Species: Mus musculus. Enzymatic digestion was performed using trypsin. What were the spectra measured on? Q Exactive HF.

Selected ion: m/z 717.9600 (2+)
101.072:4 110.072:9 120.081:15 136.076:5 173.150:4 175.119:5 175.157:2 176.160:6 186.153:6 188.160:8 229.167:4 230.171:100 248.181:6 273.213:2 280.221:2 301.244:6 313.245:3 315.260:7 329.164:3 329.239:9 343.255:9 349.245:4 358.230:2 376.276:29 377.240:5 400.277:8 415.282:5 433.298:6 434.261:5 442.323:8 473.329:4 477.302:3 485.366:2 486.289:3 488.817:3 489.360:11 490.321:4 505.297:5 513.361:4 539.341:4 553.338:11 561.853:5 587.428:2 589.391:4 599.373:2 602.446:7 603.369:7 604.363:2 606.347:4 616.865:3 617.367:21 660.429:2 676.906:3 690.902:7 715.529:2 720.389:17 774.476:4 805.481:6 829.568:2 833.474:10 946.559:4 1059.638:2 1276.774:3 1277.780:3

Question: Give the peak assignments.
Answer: whole tag at 230.171, y1 at 376.276, b5 at 720.389, imm(F) at 120.081, y2 at 489.360, b6 at 833.474, y3 at 602.446, a6 at 805.481, b2 at 434.261, b1 at 377.240, b3 at 505.297, a1 at 349.245, b7 at 946.559, b4 at 606.347, a3 at 477.302, y5 at 829.568, b8 at 1059.638, y4 at 715.529

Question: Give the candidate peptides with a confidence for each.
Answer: (tmt)-FGATNIILK(tmt)
Probability correct: 99%
Close rivals: none found

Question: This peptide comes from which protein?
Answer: Acyl-CoA:lysophosphatidylglycerol acyltransferase 1 (Lpgat1, Q91YX5), residues 215 to 223.

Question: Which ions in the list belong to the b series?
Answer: b1, b2, b3, b4, b5, b6, b7 and b8.

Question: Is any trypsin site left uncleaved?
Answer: No missed sites.